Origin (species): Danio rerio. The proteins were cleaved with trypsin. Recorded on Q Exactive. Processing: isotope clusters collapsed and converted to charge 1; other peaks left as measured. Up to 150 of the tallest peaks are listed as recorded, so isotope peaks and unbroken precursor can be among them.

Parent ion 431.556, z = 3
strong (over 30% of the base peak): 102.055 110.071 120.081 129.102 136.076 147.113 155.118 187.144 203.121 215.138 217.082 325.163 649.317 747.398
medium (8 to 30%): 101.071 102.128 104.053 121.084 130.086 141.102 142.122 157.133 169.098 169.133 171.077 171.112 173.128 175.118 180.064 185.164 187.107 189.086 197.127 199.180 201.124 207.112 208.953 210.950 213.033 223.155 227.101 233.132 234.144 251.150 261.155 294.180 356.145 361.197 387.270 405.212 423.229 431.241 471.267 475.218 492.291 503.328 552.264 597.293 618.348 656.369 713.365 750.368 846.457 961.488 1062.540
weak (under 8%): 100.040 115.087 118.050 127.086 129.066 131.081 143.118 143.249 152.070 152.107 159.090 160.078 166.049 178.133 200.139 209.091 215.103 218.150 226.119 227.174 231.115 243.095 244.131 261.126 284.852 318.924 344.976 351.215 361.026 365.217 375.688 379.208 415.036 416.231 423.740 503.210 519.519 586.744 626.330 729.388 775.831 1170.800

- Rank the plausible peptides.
  VMTDVEDLRSK [0.99]

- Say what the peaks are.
  - Imm-E, 102.06
- Imm-M, 104.05
- y1-H2O, 129.10
- y1-NH3, 130.09
- y1, 147.11
- a2, 203.12
- b2, 231.12
- y2, 234.14
- y7++, 423.74
- y4, 503.33
- y10++, 597.29
- y5, 618.35
- y6-H2O, 729.39
- y6, 747.40
- y7, 846.46
- y8, 961.49
- y9, 1062.54